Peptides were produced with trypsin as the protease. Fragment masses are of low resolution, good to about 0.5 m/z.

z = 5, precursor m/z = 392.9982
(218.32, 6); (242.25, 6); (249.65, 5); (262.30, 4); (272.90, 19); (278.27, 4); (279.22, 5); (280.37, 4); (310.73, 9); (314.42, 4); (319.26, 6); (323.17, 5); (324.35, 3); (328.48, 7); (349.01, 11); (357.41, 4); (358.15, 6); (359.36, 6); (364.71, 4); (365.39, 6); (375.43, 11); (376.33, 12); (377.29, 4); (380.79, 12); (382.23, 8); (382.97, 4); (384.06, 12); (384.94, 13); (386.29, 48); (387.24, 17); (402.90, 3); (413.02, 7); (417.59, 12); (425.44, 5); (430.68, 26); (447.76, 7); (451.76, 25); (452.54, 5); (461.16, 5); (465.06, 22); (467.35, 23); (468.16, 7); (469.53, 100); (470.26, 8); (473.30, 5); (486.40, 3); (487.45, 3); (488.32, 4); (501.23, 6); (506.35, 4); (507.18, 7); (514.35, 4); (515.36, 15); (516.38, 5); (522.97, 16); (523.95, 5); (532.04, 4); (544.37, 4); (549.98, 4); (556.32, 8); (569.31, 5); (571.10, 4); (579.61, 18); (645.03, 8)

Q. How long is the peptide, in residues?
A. 16 residues in total.

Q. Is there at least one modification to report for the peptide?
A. No modifications to list.

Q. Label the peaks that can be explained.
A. 272.90 -> b5^2 or y4^2; 349.01 -> y8^3; 522.97 -> y8^2; 556.32 -> y13^3; 579.61 -> y9^2

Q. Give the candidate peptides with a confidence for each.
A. SAHFTEMIDKQEFHLK [0.95]

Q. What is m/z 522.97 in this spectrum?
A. Peak m/z 522.97 -> y8^2: the last 8 residues (DKQEFHLK), charge 2+.

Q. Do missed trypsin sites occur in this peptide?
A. 1, C-terminal to K10.

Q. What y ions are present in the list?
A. y8, y9 and y13.